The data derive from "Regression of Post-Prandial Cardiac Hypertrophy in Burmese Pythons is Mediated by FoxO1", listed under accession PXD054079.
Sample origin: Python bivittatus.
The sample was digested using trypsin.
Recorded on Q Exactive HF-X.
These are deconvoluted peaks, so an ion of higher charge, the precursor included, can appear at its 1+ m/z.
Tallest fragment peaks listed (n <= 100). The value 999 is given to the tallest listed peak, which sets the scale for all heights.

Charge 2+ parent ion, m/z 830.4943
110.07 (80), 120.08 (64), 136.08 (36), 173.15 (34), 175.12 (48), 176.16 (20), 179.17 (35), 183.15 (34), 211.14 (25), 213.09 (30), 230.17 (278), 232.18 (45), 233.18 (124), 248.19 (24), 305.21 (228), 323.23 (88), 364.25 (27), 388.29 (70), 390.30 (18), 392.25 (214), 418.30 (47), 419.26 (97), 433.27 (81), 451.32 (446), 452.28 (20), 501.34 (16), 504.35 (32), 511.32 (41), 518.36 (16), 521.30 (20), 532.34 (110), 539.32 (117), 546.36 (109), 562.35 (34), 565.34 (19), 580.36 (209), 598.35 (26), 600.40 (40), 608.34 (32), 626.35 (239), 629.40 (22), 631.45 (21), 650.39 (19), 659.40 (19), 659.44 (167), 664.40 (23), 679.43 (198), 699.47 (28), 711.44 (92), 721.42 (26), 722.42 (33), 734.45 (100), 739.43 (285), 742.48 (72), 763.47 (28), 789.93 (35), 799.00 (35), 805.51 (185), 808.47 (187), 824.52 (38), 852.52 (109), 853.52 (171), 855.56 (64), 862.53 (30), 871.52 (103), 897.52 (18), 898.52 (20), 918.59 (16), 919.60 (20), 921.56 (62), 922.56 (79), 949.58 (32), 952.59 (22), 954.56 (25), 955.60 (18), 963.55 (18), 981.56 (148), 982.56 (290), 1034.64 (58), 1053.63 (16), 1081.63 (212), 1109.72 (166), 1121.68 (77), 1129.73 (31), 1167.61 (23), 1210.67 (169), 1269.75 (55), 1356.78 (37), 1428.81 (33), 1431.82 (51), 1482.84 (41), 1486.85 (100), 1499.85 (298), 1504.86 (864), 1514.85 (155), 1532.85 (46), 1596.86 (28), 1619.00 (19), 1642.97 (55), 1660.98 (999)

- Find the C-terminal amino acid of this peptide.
  Lysine [K].

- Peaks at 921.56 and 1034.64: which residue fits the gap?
  It works out to 113.08, which fits leucine or isoleucine (L/I) (residue mass 113.08).

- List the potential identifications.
  - (+304.21)-SFSLLEVEK(+304.21)	firm, 99%

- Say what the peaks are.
  120.08	imm. F
305.21	cleaved tag
364.25	a1
392.25	b1
451.32	y1
511.32	a2
521.30	b2-H2O
539.32	b2
562.35	y2-H2O
580.36	y2
598.35	a3
608.34	b3-H2O
626.35	b3
679.43	y3
711.44	a4
721.42	b4-H2O
739.43	b4
808.47	y4
824.52	a5
852.52	b5
921.56	y5
963.55	b6-H2O
981.56	b6
1034.64	y6
1121.68	y7

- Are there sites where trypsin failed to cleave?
  No missed sites.